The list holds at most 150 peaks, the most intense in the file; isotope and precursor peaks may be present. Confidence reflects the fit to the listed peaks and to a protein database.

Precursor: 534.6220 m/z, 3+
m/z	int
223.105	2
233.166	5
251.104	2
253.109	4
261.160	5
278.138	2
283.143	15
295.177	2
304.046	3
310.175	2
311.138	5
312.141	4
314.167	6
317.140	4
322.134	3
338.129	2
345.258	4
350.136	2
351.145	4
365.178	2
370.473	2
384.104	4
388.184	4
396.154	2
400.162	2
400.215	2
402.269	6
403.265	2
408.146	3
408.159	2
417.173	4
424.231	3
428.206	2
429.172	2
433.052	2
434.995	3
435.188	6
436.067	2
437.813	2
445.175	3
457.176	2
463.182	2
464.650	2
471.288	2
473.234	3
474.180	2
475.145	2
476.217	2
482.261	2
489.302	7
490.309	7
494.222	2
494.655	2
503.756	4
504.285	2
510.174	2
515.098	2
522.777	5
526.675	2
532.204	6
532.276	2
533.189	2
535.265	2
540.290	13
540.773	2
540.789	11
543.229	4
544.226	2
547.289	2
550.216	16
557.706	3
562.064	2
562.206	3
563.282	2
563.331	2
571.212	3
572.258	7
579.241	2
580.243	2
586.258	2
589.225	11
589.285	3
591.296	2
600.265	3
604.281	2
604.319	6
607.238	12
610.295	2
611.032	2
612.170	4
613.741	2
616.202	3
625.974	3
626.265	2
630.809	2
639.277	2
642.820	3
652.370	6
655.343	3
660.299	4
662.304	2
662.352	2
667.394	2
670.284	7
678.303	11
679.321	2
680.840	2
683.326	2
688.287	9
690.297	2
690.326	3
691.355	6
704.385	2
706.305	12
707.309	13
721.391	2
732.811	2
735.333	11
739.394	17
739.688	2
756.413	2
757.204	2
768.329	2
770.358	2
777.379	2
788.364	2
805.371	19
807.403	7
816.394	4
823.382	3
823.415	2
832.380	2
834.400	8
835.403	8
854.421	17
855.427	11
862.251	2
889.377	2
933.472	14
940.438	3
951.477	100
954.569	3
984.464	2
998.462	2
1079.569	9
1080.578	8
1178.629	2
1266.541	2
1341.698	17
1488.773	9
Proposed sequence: LFYVKPDSYSGVVK - confident, 99%
Modifications: none
Chemical formula: C77H116N16O21
Calculated monoisotopic mass: 1600.8501 Da
Bond coverage: 10 of 13
Measured neutral mass: 1600.844 Da
Peak assignments: 233.166 [a2], 261.160 [b2], 402.269 [y4], 424.231 [b3], 463.182 [PDSY internal], 471.288 [y5-H2O], 489.302 [y5], 540.290 [y10++], 540.789 [y10++ isotope], 550.216 [PDSYS internal], 607.238 [PDSYSG internal], 652.370 [y6], 662.352 [y12-H2O++], 721.391 [y7-H2O], 739.394 [y7], 854.421 [y8], 855.427 [y8 isotope], 933.472 [b8-NH3], 951.477 [y9], 1079.569 [y10], 1080.578 [y10 isotope], 1178.629 [y11], 1341.698 [y12], 1488.773 [y13]

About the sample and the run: Proteins were subjected to digestion with trypsin. For these measurements the instrument was timsTOF Pro.